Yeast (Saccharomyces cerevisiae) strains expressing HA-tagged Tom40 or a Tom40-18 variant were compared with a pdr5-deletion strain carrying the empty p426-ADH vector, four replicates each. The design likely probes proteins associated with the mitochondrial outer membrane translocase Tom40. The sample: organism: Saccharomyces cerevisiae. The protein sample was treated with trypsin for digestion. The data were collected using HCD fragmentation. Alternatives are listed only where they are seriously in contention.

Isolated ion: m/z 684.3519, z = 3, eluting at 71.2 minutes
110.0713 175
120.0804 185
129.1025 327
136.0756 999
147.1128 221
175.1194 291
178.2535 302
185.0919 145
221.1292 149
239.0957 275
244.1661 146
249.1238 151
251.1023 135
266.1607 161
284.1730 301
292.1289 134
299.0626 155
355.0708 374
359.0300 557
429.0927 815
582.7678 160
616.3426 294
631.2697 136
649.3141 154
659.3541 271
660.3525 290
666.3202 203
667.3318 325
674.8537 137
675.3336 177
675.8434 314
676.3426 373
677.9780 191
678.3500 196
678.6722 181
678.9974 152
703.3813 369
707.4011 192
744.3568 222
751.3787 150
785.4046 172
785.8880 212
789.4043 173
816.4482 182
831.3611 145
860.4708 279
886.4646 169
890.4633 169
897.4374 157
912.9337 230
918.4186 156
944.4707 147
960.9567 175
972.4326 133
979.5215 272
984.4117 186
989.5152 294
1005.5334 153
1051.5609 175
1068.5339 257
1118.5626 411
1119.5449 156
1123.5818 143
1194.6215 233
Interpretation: GSKEDNLIASGYLSPEKSR
Conf.: 99%
Modified residues: none; Formula: C87H143N25O32; Error: +0.4 ppm; Backbone bonds with an ion: 9 of 18; Precursor neutral mass: 2050.034 Da
Fragment matches:
175.1194 y1
616.3426 y5
703.3813 y6
816.4482 y7
979.5215 y8
1123.5818 y10
1194.6215 y11
631.2697 b6
744.3568 b7
674.8537 b13^2+
666.3202 b13-NH3^2+
678.3500 p-H2O^3+
678.6722 p-NH3^3+
136.0756 imm(Y)